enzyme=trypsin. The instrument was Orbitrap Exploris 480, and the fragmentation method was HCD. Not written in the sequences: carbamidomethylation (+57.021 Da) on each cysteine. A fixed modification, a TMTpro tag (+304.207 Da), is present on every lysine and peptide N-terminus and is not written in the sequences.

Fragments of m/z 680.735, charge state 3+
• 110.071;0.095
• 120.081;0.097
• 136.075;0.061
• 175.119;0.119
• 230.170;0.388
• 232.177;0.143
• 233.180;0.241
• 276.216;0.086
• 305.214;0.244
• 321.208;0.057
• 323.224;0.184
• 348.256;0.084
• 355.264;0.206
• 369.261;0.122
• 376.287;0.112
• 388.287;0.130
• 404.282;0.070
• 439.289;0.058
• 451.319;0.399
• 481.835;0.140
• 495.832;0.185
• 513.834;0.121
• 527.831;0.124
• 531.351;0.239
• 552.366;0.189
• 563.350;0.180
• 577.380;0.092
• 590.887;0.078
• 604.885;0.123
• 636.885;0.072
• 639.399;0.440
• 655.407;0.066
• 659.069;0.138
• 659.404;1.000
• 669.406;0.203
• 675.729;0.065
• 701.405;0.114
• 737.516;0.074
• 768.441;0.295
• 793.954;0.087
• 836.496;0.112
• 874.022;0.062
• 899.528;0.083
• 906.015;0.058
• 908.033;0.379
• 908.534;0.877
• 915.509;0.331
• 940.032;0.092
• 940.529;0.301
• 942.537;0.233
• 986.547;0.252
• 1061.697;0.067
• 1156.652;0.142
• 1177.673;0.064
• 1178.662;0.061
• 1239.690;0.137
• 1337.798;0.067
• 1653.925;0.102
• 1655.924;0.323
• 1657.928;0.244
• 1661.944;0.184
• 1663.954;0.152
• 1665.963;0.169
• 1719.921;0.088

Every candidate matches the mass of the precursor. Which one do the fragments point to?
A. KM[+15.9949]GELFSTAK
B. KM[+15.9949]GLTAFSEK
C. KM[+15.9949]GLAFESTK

C, peptide KM[+15.9949]GLAFESTK. Match counts for b and y ions: 4 for A, 6 for B and 13 for C.

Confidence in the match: 0.99
Assignments:
y1 451.32
y2 552.37
y3 639.40
y4 768.44
y5 915.51
y6 986.55
y8 1156.65
b1 737.52
b1^2+ 369.26
b4^2+ 527.83
b5^2+ 563.35
b6^2+ 636.89
b7^2+ 701.41
y9-64 1239.69
b5-64 1061.70
b7-64 1337.80
precursor-64^3+ 659.40
imm. F 120.08
whole tag 305.21